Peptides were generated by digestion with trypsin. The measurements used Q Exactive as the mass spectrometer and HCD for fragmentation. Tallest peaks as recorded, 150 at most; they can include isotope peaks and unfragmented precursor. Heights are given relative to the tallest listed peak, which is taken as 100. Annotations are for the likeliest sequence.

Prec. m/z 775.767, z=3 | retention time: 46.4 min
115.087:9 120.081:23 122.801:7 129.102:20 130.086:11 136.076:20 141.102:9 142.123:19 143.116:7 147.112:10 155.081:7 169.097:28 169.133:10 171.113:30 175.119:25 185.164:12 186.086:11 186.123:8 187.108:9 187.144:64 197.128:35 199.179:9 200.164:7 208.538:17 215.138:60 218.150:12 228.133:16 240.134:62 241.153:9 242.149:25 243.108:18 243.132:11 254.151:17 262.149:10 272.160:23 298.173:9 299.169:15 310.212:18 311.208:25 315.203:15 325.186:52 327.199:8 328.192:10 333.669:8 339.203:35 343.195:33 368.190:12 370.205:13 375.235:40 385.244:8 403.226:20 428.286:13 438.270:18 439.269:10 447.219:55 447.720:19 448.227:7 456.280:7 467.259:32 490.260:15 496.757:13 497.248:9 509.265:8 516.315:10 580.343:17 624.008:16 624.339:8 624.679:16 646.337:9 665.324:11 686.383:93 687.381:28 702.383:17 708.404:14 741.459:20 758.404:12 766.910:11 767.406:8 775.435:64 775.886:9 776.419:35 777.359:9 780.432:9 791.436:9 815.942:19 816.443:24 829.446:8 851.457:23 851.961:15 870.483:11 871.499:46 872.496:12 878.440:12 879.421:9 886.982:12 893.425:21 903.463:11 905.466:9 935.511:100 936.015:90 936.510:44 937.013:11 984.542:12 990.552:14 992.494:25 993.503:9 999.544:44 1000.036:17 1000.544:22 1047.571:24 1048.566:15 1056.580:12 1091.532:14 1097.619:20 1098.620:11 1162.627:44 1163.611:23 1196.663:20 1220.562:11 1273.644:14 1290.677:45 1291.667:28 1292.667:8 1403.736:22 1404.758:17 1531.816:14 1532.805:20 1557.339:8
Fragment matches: 175.12 [y1 +R] | 262.15 [y2 +S] | 375.24 [y3 +L] | 490.26 [y4 +D] | 686.38 [y6 +PV] | 871.50 [y8 +GK] | 999.54 [y9 +Q] | 1162.63 [y10 +Y] | 1290.68 [y11 +Q] | 702.38 [y12(2+) +I] | 1531.82 [y13 +Q] | 815.94 [y14(2+) +V] | 851.46 [y15(2+) +A] | 886.98 [y16(2+) +A] | 935.51 [y17(2+) +P] | 215.14 [b2 +LT] | 385.24 [b4 +IG] | 456.28 [b5 +A] | 1273.64 [y11-NH3] | 1047.57 [y20-NH3(2+)] | 197.13 [b2-H2O] | 310.21 [b3-H2O] | 438.27 [b5-H2O] | 187.14 [a2] | 428.29 [a5] | 141.10 [int. AP-CO] | 143.12 [int. IG-CO] | 169.10 [int. AP] | 171.11 [int. IG] | 186.09 [int. QG] | 186.12 [int. GK] | 228.13 [int. VQ] | 240.13 [int. APA] | 242.15 [int. QI] | 254.15 [int. TIG-H2O] | 272.16 [int. TIG] | 299.17 [int. AVQ] | 339.20 [int. IGAP] | 343.20 [int. TIGA] | 370.21 [int. QIQ] | 467.26 [int. PAAVQ] | 580.34 [int. PAAVQI] | 136.08 [Y immonium] | 439.27 [b5-H2O iso1] | 687.38 [y6 iso1] | 816.44 [y14(2+) iso1] | 851.96 [y15(2+) iso1] | 872.50 [y8 iso1] | 936.02 [y17(2+) iso1] | 936.51 [y17(2+) iso2] | 937.01 [y17(2+) iso3] | 1000.54 [y9 iso1]
Candidates:
- LTIGAPAAVQIQYQGKPVDLSR (confidence 99%)
Modified residues: none
Elemental formula: C104H173N29O31
Intensity explained: 56%
Observed mass: 2324.279 Da